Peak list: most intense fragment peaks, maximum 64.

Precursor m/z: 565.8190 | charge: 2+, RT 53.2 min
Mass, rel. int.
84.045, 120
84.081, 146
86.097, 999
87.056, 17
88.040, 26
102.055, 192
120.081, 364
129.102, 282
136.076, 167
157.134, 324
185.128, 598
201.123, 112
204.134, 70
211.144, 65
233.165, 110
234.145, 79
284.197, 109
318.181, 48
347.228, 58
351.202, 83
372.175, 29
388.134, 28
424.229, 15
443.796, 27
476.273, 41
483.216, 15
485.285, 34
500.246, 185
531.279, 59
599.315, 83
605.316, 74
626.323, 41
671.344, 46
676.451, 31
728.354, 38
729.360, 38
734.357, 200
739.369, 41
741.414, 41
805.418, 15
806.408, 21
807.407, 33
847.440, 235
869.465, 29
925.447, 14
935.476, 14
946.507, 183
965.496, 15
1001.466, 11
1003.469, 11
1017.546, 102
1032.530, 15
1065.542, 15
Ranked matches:
1. IAVLEEELSK, probability 0.99
Modified residues: none | Elemental formula: C50H87N11O18 | Calculated mass: 1129.6231 Da | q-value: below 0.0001 | Protein's organism: Mus musculus | Measured neutral mass: 1129.623 Da | Order taken from the database: S9-K10
Explained peaks: 84.05 immonium E-H2O | 84.08 immonium K-NH3 | 86.10 immonium L/I | 102.06 immonium E | 129.10 y1-H2O | 157.13 a2 | 185.13 b2 | 201.12 int(LS) | 234.15 y2 | 284.20 b3 | 347.23 y3 | 372.18 int(LEE) | 388.13 int(EEE) | 424.23 y7^2+ | 476.27 y4 | 605.32 y5 | 734.36 y6 | 847.44 y7 | 946.51 y8 | 1017.55 y9
Apparently also in the isolation window: RDLDVEGTDEPIFGK, 3+, precursor 564.28. Ions: 204.13 y2 | 351.20 y3 | 500.25 b4 | 599.32 b5 | 728.35 b6

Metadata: The sample material stems from Mus musculus. Sample details: material: nuclear extract; extract: GFP-trap immunoprecipitate. Proteins were proteolysed with trypsin. Data were collected with HCD fragmentation on Q Exactive HF-X.